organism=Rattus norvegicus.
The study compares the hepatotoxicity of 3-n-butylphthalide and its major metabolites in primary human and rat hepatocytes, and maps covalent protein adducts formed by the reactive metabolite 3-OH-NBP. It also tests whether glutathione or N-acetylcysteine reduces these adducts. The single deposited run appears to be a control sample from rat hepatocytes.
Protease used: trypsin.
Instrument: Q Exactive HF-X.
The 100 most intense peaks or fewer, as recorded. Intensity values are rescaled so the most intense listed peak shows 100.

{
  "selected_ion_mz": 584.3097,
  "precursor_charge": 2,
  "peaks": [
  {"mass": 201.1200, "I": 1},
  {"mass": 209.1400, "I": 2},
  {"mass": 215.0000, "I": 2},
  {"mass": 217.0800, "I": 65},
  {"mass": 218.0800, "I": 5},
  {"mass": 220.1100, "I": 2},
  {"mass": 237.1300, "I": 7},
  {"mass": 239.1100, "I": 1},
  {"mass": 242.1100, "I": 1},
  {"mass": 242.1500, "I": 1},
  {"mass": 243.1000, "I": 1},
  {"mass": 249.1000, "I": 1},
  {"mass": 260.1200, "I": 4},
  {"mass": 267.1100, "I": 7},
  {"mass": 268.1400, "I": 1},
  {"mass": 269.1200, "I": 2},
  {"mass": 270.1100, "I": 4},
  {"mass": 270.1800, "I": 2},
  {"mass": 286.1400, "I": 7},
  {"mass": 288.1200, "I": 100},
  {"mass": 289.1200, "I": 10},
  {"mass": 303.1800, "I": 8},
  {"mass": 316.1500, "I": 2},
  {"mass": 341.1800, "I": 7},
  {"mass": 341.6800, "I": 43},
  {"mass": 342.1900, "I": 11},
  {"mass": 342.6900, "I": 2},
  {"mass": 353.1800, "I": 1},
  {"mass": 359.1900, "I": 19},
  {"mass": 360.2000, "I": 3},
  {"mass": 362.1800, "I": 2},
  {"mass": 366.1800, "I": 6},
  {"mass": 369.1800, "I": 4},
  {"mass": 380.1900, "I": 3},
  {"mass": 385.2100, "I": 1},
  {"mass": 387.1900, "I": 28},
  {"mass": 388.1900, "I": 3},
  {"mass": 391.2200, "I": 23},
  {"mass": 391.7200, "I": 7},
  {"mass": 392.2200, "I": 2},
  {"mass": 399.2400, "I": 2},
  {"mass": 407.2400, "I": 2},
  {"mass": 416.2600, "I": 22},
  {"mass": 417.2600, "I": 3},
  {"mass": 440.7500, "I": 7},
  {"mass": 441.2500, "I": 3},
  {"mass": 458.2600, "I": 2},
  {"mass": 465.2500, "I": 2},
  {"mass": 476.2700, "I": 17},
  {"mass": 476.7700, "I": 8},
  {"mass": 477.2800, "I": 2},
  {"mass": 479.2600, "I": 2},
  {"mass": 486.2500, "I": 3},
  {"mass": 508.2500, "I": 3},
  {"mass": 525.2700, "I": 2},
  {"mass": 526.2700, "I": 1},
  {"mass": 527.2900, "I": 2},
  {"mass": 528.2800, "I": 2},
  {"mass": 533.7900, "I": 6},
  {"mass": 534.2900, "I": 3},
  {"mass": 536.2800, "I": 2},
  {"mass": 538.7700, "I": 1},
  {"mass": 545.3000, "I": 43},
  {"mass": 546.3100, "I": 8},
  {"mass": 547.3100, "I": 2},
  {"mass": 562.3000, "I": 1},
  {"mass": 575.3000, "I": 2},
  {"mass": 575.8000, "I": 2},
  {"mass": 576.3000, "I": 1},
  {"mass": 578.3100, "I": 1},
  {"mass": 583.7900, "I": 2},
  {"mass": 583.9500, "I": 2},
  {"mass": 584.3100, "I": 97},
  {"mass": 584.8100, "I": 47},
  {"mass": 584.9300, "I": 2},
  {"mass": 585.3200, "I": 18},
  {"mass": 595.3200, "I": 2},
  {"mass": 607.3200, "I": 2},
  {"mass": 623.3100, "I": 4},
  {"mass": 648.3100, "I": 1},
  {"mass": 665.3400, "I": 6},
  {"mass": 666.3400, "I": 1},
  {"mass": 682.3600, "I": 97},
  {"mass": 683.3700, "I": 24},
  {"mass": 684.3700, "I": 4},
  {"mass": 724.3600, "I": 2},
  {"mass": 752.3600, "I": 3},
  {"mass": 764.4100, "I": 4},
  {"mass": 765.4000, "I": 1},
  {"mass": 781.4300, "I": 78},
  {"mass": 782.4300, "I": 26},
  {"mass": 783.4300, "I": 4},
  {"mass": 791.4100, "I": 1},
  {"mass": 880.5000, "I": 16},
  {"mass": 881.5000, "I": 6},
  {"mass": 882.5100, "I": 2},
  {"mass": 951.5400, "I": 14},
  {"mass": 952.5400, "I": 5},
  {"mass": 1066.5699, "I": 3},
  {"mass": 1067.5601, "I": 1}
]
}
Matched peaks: 303.18 y2 +QR; 416.26 y3 +I; 545.30 y4 +E; 682.36 y5 +H; 341.68 y5^2; 781.43 y6 +V; 391.22 y6^2; 880.50 y7 +V; 440.75 y7^2; 951.54 y8 +A; 476.27 y8^2; 1066.57 y9 +D; 533.79 y9^2; 217.08 b2 +TD; 288.12 b3 +A; 387.19 b4 +V; 486.25 b5 +V; 623.31 b6 +H; 752.36 b7 +E; 399.24 y3-17; 527.29 y4-18; 528.28 y4-17; 665.34 y5-17; 764.41 y6-17; 525.27 y9-17^2; 270.11 b3-18; 369.18 b4-18; 260.12 a3; 359.19 a4; 458.26 a5; 595.32 a6; 724.36 a7; 575.30 precursor-18^2; 584.31 precursor^2; 242.15 IQ internal; 249.10 HE-18 internal; 267.11 HE internal; 270.18 AVV internal; 286.14 DAV internal; 362.18 HEI-18 internal; 380.19 HEI internal; 385.21 DAVV internal; 407.24 AVVH internal; 479.26 VHEI internal; 508.25 HEIQ internal; 388.19 b4 iso1; 391.72 y6^2 iso1; 392.22 y6^2 iso2; 417.26 y3 iso1; 441.25 y7^2 iso1; 476.77 y8^2 iso1; 534.29 y9^2 iso1; 575.80 precursor-18^2 iso1; 576.30 precursor-18^2 iso2; 584.81 precursor^2 iso1; 666.34 y5-17 iso1; 782.43 y6 iso1; 783.43 y6 iso2; 881.50 y7 iso1; 882.51 y7 iso2; 952.54 y8 iso1
Assignment: TDAVVHEIQR
Conf.: confident
Precursor error: +0.4 ppm
Bond coverage: 8 of 9
From protein: Cytochrome P450 2C11 (Cyp2c11, P08683)
Taxon: Rattus norvegicus
Precursor neutral mass: 1166.605 Da